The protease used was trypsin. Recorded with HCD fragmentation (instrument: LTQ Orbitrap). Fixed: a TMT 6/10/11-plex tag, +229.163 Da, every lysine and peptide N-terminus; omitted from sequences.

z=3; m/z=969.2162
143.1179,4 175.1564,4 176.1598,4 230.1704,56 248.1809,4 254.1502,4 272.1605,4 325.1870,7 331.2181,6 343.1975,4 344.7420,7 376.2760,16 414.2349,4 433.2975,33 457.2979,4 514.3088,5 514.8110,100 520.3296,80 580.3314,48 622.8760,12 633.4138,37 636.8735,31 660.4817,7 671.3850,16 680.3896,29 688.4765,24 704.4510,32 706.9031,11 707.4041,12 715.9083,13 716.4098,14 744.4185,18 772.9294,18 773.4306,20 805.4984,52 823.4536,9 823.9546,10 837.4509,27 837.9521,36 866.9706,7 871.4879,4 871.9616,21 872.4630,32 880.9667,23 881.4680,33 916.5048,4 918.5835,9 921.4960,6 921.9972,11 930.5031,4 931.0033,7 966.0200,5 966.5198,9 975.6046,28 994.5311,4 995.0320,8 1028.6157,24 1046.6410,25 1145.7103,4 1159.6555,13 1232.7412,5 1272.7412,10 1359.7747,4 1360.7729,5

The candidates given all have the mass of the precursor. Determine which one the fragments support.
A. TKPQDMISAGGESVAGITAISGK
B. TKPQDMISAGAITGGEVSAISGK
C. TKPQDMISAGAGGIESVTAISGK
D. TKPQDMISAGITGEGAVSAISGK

Option A. b and y ions matched to peaks: 31 for A, 19 for B, 20 for C and 19 for D.

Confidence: high
Fragment ions: cleaved tag = 230.17, int(ISA-H2O) = 254.15, int(ISA) = 272.16, b1+ = 331.22, int(AGIT) = 343.20, b2++ = 344.74, y1+ = 376.28, y2+ = 433.30, b4++ = 457.30, b5++ = 514.81, y3+ = 520.33, b6++ = 580.33, y4+ = 633.41, b7++ = 636.87, a2+ = 660.48, b8-H2O++ = 671.39, b8++ = 680.39, b2+ = 688.48, y5+ = 704.45, b9-H2O++ = 706.90, b9-H2O++ M+1 = 707.40, b9++ = 715.91, b9++ M+1 = 716.41, b10++ = 744.42, b11++ = 772.93, b11++ M+1 = 773.43, y6+ = 805.50, b12++ = 837.45, b12++ M+1 = 837.95, b13-H2O++ = 871.96, b13-H2O++ M+1 = 872.46, b13++ = 880.97, b13++ M+1 = 881.47, y7+ = 918.58, b14-H2O++ = 921.50, b14-H2O++ M+1 = 922.00, b14++ = 930.50, y18-NH3++ = 931.00, b15++ = 966.02, b15++ M+1 = 966.52, y8+ = 975.60, b16++ = 994.53, b16++ M+1 = 995.03, b5+ = 1028.62, y9+ = 1046.64, y10+ = 1145.71, b6+ = 1159.66, y11+ = 1232.74, b7+ = 1272.74, b8+ = 1359.77, b8+ M+1 = 1360.77